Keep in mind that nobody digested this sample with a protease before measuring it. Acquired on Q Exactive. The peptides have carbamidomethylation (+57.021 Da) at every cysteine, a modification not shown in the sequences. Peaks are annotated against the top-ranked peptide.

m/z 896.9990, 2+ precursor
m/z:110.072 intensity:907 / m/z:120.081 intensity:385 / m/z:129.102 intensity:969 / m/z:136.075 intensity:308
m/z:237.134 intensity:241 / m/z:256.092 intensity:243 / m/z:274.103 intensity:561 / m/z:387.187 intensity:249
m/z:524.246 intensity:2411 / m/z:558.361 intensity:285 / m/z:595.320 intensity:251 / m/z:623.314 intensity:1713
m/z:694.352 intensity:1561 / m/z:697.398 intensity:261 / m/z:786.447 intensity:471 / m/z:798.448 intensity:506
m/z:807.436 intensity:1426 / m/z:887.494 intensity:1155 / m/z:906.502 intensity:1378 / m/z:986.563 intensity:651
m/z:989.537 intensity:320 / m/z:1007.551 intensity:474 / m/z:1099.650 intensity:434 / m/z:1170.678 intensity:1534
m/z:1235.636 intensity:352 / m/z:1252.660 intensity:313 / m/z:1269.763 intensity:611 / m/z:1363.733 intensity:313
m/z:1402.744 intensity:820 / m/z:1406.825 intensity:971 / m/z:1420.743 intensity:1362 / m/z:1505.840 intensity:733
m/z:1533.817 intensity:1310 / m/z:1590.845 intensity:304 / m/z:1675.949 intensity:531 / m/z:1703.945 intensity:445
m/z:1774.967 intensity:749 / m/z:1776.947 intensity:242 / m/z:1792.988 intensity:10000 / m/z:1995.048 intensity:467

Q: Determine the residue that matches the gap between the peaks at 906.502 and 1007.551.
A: A difference of 101.049 is observed; it matches threonine (T), residue mass 101.048.

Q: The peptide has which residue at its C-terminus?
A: It is alanine (A).

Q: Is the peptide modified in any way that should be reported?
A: Yes. Modification(s): acetylation on the N-terminus.

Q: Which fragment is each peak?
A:
Imm-H	110.07
internal HV	237.13
b(3)-H2O	256.09
b(3)	274.10
b(4)	387.19
b(5)	524.25
y(6)	558.36
a(6)	595.32
b(6)	623.31
b(7)	694.35
y(9)	786.45
b(8)	807.44
y(10)	887.49
b(9)	906.50
y(11)	986.56
b(10)-H2O	989.54
b(10)	1007.55
y(12)	1099.65
y(13)	1170.68
b(13)	1235.64
y(14)	1269.76
b(14)	1363.73
b(15)-H2O	1402.74
b(15)	1420.74
a(18)	1675.95
b(18)	1703.95
precursor	1792.99

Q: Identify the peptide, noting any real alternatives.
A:
1) (ac)-SSGIHVALVTGGNKGIGLA | 99%